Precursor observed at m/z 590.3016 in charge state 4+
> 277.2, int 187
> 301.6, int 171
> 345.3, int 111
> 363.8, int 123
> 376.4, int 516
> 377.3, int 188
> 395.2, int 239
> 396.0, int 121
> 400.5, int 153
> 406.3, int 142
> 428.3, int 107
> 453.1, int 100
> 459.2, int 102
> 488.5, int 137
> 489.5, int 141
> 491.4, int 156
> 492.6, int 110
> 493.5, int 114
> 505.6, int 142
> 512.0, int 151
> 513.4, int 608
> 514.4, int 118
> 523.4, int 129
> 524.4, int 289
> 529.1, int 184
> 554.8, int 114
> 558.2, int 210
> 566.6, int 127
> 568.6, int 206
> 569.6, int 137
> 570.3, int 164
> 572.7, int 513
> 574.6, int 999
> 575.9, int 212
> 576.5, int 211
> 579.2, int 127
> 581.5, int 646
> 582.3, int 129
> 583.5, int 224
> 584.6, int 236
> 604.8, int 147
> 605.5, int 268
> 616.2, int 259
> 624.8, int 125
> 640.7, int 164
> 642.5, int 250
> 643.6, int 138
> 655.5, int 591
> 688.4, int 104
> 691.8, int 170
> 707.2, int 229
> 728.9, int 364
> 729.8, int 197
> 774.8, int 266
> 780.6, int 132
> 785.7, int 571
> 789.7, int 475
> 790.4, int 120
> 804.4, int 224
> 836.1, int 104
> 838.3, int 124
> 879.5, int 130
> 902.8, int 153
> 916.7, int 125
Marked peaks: 488.5 y4 | 576.5 y10^2 | 655.5 y12^2 | 728.9 y13^2 | 785.7 y14^2 | 400.5 b2 | 513.4 b3 | 642.5 b4 | 789.7 b5 | 604.8 y11^2 or b9^2 | 514.4 b3 13C | 643.6 b4 13C
Peptide matches: {"[TMT6plex]-VALEM[Oxidation]LFTGEPISAQEALR + a calcium ion in place of two protons (+37.947 Da) (site open)": "highly likely, 90%"}
From protein: Enoyl-CoA hydratase domain-containing protein 3, mitochondrial (Echdc3, Q9D7J9) | Protein positions: 198-216

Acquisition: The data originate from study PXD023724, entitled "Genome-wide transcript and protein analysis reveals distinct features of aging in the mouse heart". In terms of species, the sample is from Mus musculus. Recorded for this sample: strain: Diversity Outbred; material: heart; mixed in run: 10 mice of ages 6, 12 and 18 months, both sexes. Protein cleavage by trypsin. Instrument = Orbitrap Fusion; fragmentation = CID. Low-resolution MS/MS; allow 0.5 m/z on fragment masses.